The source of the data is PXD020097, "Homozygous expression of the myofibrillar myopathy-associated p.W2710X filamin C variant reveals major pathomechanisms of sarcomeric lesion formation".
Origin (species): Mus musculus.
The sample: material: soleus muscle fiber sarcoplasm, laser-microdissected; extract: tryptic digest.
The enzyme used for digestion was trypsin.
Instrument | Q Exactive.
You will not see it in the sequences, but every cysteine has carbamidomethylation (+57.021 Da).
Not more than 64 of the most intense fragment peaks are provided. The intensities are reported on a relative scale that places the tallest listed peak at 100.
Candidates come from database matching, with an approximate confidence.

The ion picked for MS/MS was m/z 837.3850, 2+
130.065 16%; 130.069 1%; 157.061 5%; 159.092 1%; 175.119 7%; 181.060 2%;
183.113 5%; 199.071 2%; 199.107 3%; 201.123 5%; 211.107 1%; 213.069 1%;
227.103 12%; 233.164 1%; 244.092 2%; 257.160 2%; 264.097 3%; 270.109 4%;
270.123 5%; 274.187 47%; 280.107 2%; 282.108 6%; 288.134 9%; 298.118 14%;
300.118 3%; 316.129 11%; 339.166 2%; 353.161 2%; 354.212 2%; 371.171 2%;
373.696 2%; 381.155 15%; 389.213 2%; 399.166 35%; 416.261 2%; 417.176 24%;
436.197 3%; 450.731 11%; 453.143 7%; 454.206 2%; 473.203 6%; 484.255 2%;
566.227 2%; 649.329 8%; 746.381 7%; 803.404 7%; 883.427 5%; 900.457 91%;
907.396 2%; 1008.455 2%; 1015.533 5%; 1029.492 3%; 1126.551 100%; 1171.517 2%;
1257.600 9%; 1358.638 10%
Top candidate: EWTMPEPGPPYDVR [firm]
Mods: none; Calculated mass: 1672.7555 Da; Error: -0.1 ppm; Share of listed intensity explained: 78%; Bonds covered: 11 of 13; Organism: Mus musculus; Stretches of unproven order: E1-W2, P10-Y11
Assignments:
  1126.55 y10
  900.46 y8
  274.19 y2
  399.17 b3-H2O
  417.18 b3
  298.12 b2-H2O
  227.10 int(PE)
  450.73 y8 2+
  316.13 b2
  1358.64 y12
  1257.60 y11
  288.13 a2
  649.33 y5
  803.40 y7
  175.12 y1
  746.38 y6
  473.20 int(PPYD)
  883.43 y8-NH3
  1029.49 y9
  199.11 int(PE-CO)
  389.21 y3
  257.16 y2-NH3
  159.09 imm(W)